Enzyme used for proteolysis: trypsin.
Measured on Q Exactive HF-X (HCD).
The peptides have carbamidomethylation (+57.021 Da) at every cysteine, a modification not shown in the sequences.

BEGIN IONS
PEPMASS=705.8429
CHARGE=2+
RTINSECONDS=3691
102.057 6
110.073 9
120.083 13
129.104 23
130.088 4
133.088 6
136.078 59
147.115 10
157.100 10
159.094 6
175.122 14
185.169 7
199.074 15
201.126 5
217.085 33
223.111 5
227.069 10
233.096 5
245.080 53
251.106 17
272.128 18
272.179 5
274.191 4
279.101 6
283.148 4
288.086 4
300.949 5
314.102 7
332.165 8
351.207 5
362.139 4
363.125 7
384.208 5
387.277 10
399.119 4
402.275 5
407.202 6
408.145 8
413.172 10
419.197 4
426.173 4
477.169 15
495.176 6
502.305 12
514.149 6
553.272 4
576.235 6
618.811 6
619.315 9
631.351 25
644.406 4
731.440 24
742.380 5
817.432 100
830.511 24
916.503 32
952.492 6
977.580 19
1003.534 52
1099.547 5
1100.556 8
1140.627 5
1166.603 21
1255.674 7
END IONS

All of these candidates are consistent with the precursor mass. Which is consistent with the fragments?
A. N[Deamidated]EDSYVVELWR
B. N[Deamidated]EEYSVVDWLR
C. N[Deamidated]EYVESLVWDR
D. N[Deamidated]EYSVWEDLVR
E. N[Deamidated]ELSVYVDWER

Result: D, N[Deamidated]EYSVWEDLVR.

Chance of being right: 98%
Explained peaks: {"102.057": "immonium E", "136.078": "immonium Y", "159.094": "immonium W", "175.122": "y1", "217.085": "a2", "223.111": "internal YS-CO", "227.069": "b2-H2O", "233.096": "internal YS-H2O", "245.080": "b2", "251.106": "internal YS", "274.191": "y2", "387.277": "y3", "408.145": "b3", "477.169": "b4-H2O", "495.176": "b4", "502.305": "y4", "576.235": "b5-H2O", "631.351": "y5", "817.432": "y6", "916.503": "y7", "1003.534": "y8", "1166.603": "y9"}